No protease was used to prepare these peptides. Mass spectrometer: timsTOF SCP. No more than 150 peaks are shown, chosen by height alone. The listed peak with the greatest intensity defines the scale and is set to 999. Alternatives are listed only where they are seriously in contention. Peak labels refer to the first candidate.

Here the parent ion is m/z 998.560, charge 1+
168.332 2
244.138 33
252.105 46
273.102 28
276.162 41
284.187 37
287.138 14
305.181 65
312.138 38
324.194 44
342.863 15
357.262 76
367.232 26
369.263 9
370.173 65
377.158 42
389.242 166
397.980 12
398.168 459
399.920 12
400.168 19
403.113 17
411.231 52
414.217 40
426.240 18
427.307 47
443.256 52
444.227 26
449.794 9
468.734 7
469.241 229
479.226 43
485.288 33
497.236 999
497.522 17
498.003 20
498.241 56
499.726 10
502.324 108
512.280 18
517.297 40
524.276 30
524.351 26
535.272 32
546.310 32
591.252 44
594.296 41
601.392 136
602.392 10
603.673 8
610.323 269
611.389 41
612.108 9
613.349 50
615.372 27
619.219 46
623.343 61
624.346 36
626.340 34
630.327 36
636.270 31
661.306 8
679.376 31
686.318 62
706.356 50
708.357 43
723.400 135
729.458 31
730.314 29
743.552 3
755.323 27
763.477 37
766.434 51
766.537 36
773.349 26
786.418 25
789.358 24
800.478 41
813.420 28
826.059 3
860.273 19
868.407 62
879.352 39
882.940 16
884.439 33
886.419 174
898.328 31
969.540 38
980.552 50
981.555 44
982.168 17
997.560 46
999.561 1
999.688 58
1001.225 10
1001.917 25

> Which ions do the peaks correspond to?
y2: 276.16
y3: 389.24
y4: 502.32
y5: 601.39
y6: 729.46
y7: 800.48
b4: 398.17
b5: 497.24
b6: 610.32
b7: 723.40
y4-NH3: 485.29
b5-H2O: 479.23
a4: 370.17
a5: 469.24
prec-H2O: 980.55
SAQ internal: 287.14
b5 isotope: 498.24
y5 isotope: 602.39
prec-H2O isotope: 981.56

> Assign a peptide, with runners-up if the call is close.
(pyro)-QSAQVLLEK
Assignment confidence: near certain

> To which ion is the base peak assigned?
It is b5 at m/z 497.236: the first 5 residues (QSAQV), charge 1+.